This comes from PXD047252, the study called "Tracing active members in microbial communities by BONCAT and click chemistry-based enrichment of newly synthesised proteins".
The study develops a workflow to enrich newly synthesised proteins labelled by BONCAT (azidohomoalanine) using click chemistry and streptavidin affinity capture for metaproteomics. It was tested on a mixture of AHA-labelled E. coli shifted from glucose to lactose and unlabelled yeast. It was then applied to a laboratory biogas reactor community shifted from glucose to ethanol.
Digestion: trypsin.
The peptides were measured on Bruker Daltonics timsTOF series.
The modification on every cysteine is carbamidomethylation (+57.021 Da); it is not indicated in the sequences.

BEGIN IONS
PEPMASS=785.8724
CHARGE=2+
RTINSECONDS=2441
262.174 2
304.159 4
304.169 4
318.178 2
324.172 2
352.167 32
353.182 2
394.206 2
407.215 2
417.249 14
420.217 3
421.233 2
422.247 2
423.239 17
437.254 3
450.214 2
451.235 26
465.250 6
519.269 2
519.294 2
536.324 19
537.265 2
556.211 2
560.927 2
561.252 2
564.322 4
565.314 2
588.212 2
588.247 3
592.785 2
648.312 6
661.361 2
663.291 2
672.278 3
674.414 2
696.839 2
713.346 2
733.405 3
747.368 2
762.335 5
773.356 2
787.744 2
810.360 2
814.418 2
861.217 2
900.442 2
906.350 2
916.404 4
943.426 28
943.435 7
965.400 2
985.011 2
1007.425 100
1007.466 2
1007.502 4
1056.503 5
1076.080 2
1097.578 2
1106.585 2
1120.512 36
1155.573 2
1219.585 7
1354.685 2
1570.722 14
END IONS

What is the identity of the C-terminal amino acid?
The residue is arginine (R).

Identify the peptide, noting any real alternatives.
FGFVLPM(ox)DECLAR (99%)

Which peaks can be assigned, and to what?
a3: 324.172
b3: 352.167
internal GFVL: 417.249
a4: 423.239
b4: 451.235
y4: 519.269
a5: 536.324
b5: 564.322
y5: 648.312
b6: 661.361
y8-CH4SO: 943.426
y8: 1007.425
y9: 1120.512
y10: 1219.585